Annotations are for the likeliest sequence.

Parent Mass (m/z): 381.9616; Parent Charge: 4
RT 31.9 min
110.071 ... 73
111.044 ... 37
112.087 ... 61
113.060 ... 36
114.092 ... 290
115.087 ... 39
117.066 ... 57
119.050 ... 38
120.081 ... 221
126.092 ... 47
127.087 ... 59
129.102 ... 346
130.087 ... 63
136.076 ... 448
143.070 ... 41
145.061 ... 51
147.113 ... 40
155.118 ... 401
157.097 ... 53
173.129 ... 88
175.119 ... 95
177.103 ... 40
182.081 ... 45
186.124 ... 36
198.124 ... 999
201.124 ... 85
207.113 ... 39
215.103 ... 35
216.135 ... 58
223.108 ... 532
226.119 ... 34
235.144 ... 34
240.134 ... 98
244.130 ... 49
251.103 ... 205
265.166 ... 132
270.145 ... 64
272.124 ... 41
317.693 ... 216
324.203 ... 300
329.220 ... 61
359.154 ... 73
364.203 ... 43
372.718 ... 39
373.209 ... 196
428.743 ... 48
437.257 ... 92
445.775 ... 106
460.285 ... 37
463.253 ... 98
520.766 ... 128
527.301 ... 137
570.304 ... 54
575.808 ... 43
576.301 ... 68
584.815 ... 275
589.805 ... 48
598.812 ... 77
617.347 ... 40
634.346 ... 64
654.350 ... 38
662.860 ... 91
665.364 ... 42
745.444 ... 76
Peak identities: 147.113 -> y(1) +K, 445.775 -> y(7)^2, 527.301 -> y(8)^2 +Y, 584.815 -> y(9)^2 +D, 634.346 -> y(10)^2 +V, 662.860 -> y(11)^2 +G, 201.124 -> b(2) +LS, 129.102 -> y(1)-H2O, 130.087 -> y(1)-NH3, 745.444 -> y(6)-NH3, 437.257 -> y(7)-NH3^2, 575.808 -> y(9)-H2O^2, 576.301 -> y(9)-NH3^2, 654.350 -> y(11)-NH3^2, 240.134 -> b(3)-H2O, 173.129 -> a(2), 226.119 -> int. SGV-H2O, 244.130 -> int. SGV, 272.124 -> int. GVD, 359.154 -> int. SGVD, 112.087 -> imm(R-NH3), 120.081 -> imm(F), 136.076 -> imm(Y)
Candidate sequences:
  LSGVDYQGRVFRK | firm
Modifications: none; Precursor error: -2.3 ppm; Matched intensity: 35%; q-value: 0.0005; Neutral mass: 1523.817 Da

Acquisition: Proteolytic enzyme: trypsin. Run on Q Exactive HF, fragmented with HCD.